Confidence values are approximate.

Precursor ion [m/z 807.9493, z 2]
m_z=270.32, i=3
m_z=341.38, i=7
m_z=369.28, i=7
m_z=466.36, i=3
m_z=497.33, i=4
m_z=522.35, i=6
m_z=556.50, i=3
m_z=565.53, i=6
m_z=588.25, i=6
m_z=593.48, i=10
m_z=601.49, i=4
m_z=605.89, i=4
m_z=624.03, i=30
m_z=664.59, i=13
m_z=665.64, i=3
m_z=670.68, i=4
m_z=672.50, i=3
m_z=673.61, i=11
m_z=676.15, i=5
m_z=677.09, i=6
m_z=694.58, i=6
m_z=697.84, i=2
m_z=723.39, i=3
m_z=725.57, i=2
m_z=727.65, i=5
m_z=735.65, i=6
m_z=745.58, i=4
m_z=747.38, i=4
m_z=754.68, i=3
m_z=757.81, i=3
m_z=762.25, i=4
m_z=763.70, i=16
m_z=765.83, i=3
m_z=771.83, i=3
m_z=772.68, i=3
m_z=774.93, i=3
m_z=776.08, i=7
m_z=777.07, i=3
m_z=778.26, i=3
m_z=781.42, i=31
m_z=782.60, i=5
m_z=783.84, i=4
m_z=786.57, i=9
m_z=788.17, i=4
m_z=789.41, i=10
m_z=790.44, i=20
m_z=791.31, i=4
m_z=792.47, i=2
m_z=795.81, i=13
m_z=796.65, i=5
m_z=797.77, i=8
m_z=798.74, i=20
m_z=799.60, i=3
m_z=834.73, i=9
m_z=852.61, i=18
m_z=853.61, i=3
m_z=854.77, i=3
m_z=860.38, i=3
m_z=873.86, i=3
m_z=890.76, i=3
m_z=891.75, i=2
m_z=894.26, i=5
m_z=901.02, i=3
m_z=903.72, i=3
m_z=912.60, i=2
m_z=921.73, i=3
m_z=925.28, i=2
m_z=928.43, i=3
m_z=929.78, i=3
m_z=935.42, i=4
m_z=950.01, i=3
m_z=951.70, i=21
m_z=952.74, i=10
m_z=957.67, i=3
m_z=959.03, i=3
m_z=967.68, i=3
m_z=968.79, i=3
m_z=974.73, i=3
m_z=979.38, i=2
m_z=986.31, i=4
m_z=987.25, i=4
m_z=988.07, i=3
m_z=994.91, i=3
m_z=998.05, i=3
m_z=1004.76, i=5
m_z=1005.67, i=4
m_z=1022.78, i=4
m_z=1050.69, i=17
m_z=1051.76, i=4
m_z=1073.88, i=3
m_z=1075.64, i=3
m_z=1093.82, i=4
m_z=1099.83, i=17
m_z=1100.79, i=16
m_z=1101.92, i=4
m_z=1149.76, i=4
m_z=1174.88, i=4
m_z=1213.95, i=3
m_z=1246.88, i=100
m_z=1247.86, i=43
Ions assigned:
  270.32 b3
  341.38 a4
  522.35 y4
  565.53 b6
  593.48 y5
  624.03 y12²⁺
  664.59 b7
  665.64 b7 13C
  673.61 y13²⁺
  694.58 y6
  745.58 b8-H2O
  763.70 b8
  781.42 y7
  782.60 y7 13C
  834.73 b9
  852.61 y8
  853.61 y8 13C
  903.72 b10-H2O
  921.73 b10
  951.70 y9
  952.74 y9 13C
  1004.76 b11-H2O
  1022.78 b11
  1050.69 y10
  1051.76 y10 13C
  1093.82 b12
  1149.76 y11
  1246.88 y12
  1247.86 y12 13C
Peptide call: LGVVPVVVASTAEM[Oxidation]AR
Estimated confidence: 0.99
PTMs: oxidation on M14
Molecular formula: C70H123N19O22S
Calculated mass: 1613.8811 Da
Backbone bonds with an ion: 10 of 15
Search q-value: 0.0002
Stretches of unproven order: L1-V3, E13-R16

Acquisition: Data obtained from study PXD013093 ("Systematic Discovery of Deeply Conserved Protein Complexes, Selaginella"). This sample is of Selaginella moellendorffii origin. Sample details: run type: fraction series; material: green tissue; extract: native protein extract, size exclusion chromatography; fraction: SEC fraction 05. The protease used was trypsin. MS instrument: Orbitrap Fusion Lumos. Low-resolution MS/MS; allow 0.5 m/z on fragment masses.